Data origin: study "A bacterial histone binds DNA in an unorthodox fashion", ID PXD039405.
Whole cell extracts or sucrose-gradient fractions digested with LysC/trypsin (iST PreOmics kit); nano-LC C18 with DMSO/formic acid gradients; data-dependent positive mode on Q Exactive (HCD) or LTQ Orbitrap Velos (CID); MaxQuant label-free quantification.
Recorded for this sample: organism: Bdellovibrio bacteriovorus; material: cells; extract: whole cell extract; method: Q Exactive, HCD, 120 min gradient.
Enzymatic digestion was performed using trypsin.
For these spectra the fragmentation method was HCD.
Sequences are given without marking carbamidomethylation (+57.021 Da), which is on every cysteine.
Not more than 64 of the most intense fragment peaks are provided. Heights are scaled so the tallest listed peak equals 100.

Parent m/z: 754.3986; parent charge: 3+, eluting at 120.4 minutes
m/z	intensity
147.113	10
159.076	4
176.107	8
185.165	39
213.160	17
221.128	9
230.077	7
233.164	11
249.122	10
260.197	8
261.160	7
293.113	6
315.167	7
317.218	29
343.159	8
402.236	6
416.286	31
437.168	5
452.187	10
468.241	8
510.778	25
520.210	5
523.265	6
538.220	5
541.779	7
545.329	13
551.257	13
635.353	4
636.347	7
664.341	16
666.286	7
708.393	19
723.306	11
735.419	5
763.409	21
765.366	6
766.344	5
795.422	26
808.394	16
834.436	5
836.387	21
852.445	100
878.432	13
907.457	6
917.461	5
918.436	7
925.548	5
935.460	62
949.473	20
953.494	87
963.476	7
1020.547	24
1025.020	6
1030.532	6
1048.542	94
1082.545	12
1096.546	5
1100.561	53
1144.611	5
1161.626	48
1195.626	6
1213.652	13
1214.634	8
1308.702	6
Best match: LVANEHVDGILFTGSYEVGLK
P(correct): 0.99
Competing matches: none close
Chemical formula: C103H161N25O32; Explained intensity: 80%; Precursor neutral mass: 2260.174 Da; Stretches of unproven order: L1-V2, A3-H6
Assignments:
147.113	10	y1
159.076	4	internal TG
176.107	8	unknown
185.165	39	a2
213.160	17	b2
221.128	9	internal FT-CO
230.077	7	unknown
233.164	11	internal LF-CO
249.122	10	internal FT
260.197	8	y2
261.160	7	internal LF
293.113	6	internal YE
315.167	7	unknown
317.218	29	y3
343.159	8	unknown
402.236	6	unknown
416.286	31	y4
437.168	5	internal GSYE
452.187	10	internal ANEH
468.241	8	unknown
510.778	25	unknown
520.210	5	unknown
523.265	6	unknown
538.220	5	unknown
541.779	7	y10-H2O 2+
545.329	13	y5
551.257	13	unknown
635.353	4	unknown
636.347	7	a6
664.341	16	b6
666.286	7	unknown
708.393	19	y6
723.306	11	unknown
735.419	5	a7
763.409	21	b7
765.366	6	unknown
766.344	5	unknown
795.422	26	y7
808.394	16	unknown
834.436	5	y8-H2O
836.387	21	unknown
852.445	100	y8
878.432	13	b8
907.457	6	a9
917.461	5	unknown
918.436	7	b9-NH3
925.548	5	unknown
935.460	62	b9
949.473	20	unknown
953.494	87	y9
963.476	7	unknown
1020.547	24	a10
1025.020	6	y19 2+
1030.532	6	b10-H2O
1048.542	94	b10
1082.545	12	y10-H2O
1096.546	5	unknown
1100.561	53	y10
1144.611	5	unknown
1161.626	48	b11
1195.626	6	y11-H2O
1213.652	13	y11
1214.634	8	unknown
1308.702	6	b12